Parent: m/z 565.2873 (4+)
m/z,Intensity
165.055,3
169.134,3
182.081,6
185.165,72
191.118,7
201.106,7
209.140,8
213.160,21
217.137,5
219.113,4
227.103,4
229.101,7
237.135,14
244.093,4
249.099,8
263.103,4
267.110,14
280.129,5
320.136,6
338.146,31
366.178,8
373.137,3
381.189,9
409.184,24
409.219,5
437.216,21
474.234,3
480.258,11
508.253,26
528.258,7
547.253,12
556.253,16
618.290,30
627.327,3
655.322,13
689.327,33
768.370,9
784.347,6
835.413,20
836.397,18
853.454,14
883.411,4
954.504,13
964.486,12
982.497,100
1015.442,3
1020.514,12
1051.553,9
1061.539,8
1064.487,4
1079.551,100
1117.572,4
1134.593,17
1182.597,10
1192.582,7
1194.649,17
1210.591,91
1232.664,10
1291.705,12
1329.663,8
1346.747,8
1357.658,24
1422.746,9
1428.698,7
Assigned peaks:
- y1 +Y, 182.081
- y4 +EHV, 547.253
- y5 +A, 618.290
- y6 +A, 689.327
- y7 +F, 836.397
- y9 +PM, 1064.487
- b2 +VI, 213.160
- b10, 1194.649
- b11 +P, 1291.705
- b12 +M, 1422.746
- a2, 185.165
- AEH-H2O internal, 320.136
- AEH internal, 338.146
- EHV internal, 366.178
- NEE internal, 373.137
- AAEH internal, 409.184
- AEHV internal, 437.216
Top candidate: VIPERKVNEEPMFAAEHVY
Estimated confidence: 0.90
PTMs: none
Molecular formula: C102H156N26O30S
Monoisotopic mass: 2257.1201 Da
Precursor mass error: -0.0 ppm
Explained intensity: 32%
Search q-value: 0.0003
Precursor neutral mass: 2257.120 Da

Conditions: In terms of species, the sample is from Caenorhabditis elegans. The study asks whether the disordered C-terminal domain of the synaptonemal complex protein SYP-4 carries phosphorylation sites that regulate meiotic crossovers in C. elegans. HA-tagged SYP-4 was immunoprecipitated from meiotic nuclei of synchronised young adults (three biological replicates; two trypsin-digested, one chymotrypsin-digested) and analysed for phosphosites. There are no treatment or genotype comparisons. Sample conditions: strain: syp-4::ha(ie29); gfp::cosa-1(meIs8); genotype: HA-tagged SYP-4, GFP-tagged COSA-1; material: meiotic nuclei from germline; time: young adult (48 hours after L1); medium: peptone-enriched nematode growth medium with E. coli OP50; treatment: bait: anti-HA antibody (SYP-4::HA); extract: anti-HA immunoprecipitation, in-gel digestion. The protease here was chymotrypsin.